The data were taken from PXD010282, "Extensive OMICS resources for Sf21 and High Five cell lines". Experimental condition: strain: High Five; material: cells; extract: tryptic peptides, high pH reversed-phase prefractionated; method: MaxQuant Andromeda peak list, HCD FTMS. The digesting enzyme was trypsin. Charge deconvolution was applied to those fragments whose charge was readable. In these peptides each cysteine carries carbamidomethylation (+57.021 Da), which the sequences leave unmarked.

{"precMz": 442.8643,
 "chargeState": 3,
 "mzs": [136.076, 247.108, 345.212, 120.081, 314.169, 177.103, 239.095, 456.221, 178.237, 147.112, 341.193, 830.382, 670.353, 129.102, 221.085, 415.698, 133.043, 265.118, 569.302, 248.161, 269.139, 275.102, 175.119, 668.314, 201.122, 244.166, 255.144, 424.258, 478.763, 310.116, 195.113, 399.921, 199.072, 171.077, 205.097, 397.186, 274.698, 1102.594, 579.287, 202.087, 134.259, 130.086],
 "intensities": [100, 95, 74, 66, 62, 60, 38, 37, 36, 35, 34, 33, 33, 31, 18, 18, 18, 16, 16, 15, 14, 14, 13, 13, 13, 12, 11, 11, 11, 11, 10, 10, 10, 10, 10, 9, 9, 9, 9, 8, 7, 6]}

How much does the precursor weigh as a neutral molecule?
Result 1325.571 Da; calc: (m/z − 1.00728) × 3.

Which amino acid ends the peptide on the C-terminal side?
Lysine, i.e. K.

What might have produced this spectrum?
EYGFCTIDGHK
Probability: 99%

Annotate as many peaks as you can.
y1 147.112; y3 341.193; y4 456.221; y5 569.302; y6 670.353; y7 830.382; y7^2 415.698; y1-H2O 129.102; y1-NH3 130.086; b2-H2O 275.102; a2 265.118; int DGH 310.116; imm(F) 120.081; imm(C(cam)) 133.043; imm(Y) 136.076

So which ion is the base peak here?
The signal at m/z 136.076 is annotated imm(Y): the immonium ion of tyrosine.

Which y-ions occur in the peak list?
y1, y3, y4, y5, y6 and y7.

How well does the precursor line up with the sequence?
Theoretical m/z 442.8643; mass error 0.0 ppm.